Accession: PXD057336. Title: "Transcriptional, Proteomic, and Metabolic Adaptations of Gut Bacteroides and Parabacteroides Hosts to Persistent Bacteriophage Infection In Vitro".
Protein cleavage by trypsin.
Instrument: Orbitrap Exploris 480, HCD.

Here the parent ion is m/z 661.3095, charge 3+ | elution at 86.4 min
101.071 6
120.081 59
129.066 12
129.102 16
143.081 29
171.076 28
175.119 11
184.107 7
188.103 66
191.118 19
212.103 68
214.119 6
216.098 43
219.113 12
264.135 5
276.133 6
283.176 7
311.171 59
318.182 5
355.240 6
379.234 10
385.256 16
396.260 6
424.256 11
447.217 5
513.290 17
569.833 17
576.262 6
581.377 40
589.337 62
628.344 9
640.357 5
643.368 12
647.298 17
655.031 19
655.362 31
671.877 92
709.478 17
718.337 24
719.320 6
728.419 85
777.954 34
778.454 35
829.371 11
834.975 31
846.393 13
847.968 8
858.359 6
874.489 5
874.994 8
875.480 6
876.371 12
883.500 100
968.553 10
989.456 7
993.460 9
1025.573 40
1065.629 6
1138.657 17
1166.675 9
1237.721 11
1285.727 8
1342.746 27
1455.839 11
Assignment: QYPSEAAELFQAAEDNAK, very likely, 90%
Modified residues: none | Formula: C86H128N22O32 | Monoisotopic mass: 1980.9065 Da | Share of listed intensity explained: 14% | Backbone bonds with an ion: 7 of 17 | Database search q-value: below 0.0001
Fragment matches:
447.22 → y4
576.26 → y5
647.30 → y6
718.34 → y7
846.39 → y8
993.46 → y9
876.37 → b8
989.46 → b9
129.10 → y1-H2O
829.37 → y8-NH3
858.36 → b8-H2O
101.07 → a1
264.14 → a2
120.08 → imm(F)
Probable second peptide in the scan: NTPNVIGFLGGSDKPVPLR (3+, m/z 661.03): y1 175.12, b2 216.10, y3 385.26, y5 581.38, y9 968.55, y10 1025.57, y11 1138.66, y12 1285.73, y13 1342.75